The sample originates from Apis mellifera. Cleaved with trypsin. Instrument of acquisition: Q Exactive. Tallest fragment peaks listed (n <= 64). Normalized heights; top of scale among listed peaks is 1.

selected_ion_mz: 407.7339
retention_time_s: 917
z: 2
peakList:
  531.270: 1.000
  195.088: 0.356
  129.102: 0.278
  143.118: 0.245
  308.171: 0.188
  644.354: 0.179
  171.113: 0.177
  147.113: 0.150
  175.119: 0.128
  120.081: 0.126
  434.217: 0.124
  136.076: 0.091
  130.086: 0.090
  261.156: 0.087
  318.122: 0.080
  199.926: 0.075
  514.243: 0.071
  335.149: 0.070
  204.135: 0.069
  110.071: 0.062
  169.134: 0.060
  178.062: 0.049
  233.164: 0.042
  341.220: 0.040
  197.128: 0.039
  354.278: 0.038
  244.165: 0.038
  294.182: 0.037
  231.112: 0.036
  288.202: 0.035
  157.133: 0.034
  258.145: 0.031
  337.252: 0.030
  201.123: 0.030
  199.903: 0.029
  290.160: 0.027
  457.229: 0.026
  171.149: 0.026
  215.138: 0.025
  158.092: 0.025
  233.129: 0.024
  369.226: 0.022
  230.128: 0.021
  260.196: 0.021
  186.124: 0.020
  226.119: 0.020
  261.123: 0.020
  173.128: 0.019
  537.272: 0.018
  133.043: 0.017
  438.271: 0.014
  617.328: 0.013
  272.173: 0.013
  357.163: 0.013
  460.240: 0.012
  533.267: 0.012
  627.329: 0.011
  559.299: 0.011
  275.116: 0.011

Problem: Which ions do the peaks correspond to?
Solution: y1 (175.119), y2 (335.149), y3 (434.217), y4 (531.270), y5 (644.354), b2 (171.113), y1-NH3 (158.092), y2-NH3 (318.122), y4-NH3 (514.243), y5-NH3 (627.329), a2 (143.118), int PV-CO (169.134), int PV (197.128), Imm-C(cam) (133.043)

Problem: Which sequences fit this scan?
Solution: AVIPVC(+57.02)R (confidence 0.99)

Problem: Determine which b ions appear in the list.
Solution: b2.

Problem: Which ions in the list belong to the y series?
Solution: y1, y2, y3, y4 and y5.

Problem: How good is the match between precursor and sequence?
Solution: Theory gives m/z 407.7338; the error is then +0.2 ppm.